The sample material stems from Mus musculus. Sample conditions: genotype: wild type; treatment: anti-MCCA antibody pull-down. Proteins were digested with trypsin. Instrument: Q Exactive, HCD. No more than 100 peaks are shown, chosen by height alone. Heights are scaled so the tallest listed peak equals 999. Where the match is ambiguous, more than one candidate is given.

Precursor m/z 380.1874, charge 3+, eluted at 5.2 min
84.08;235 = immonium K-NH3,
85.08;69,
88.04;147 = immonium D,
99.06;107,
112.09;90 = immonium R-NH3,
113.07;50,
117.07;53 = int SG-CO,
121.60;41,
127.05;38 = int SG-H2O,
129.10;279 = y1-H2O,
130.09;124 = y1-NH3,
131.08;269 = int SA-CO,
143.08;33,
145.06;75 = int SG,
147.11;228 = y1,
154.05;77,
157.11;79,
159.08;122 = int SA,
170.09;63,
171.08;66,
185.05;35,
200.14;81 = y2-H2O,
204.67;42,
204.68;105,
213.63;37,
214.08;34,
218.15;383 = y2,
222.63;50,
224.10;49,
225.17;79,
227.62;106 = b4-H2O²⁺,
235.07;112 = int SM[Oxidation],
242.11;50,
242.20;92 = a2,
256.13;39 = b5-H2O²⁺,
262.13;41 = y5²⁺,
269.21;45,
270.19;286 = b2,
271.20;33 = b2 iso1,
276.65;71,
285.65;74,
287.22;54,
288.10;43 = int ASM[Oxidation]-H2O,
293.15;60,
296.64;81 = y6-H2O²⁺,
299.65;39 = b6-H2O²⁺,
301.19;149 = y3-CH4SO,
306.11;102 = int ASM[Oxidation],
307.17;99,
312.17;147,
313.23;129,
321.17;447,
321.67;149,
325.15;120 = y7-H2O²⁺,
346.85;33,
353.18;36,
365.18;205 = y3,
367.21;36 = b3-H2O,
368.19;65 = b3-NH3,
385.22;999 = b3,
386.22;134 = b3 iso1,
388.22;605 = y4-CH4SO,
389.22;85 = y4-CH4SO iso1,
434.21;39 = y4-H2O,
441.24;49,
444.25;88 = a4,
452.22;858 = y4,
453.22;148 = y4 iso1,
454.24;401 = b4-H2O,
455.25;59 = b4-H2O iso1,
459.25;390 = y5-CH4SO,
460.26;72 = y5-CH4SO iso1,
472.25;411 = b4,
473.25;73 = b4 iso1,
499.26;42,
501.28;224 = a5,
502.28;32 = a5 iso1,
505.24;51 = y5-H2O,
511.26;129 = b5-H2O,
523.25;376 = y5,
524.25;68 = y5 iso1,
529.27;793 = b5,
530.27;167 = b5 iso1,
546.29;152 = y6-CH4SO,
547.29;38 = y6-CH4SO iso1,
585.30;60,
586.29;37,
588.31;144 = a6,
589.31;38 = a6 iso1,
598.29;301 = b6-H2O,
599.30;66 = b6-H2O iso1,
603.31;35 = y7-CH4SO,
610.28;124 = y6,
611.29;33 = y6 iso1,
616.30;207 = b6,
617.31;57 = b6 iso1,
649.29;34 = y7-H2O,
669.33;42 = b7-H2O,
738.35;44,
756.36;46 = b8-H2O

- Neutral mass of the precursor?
  1137.540 Da, found by subtracting 1.00728 from the m/z and multiplying the difference by 3.

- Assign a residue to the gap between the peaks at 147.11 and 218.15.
  The gap equals 71.04 and corresponds to alanine (A), which has a residue mass of 71.04.

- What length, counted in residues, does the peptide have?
  11 amino acid residues.

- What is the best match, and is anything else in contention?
  RLDSGSASM[Oxidation]AK (very strong)

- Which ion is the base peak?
  The m/z 385.22 peak is b3, meaning the first 3 residues (RLD), charge 1+.

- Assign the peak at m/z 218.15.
  At m/z 218.15: y2, corresponding to the last 2 residues (AK), charge 1+.